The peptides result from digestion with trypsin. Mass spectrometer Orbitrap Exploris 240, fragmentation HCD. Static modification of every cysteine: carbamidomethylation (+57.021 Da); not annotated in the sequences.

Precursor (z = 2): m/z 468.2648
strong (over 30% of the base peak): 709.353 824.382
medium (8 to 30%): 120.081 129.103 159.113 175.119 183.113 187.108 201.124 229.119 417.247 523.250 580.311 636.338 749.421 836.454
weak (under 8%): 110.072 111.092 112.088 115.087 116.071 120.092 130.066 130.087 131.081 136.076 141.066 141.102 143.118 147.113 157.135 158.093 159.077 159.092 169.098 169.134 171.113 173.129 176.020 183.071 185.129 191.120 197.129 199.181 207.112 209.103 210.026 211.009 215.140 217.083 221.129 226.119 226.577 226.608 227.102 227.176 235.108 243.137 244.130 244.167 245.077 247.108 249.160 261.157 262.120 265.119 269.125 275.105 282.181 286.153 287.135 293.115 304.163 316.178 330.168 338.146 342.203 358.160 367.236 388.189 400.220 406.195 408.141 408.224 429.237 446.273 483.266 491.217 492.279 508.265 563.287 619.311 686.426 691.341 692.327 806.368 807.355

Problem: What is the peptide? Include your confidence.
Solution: VSILDFNK
Est. probability: 0.99

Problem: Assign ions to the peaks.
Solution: y1+ (147.113) | y2+ (261.157) | y3+ (408.224) | y4+ (523.250) | y5+ (636.338) | y6+ (749.421) | y7+ (836.454) | b2+ (187.108) | y1-H2O+ (129.103) | y1-NH3+ (130.087) | y2-NH3+ (244.130) | y5-NH3+ (619.311) | b2-H2O+ (169.098) | b3-H2O+ (282.181) | a2+ (159.113) | int. ILD (342.203) | int. SILD (429.237) | immonium F (120.081)

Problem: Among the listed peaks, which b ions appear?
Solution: b2.

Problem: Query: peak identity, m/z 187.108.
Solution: The peak at m/z 187.108 is the ion b2+, which here means the first 2 residues (VS), charge 1+.

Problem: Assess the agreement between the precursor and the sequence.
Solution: The computed m/z is 468.2635; the error is therefore +2.8 ppm.

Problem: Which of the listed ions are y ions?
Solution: y1, y2, y3, y4, y5, y6 and y7.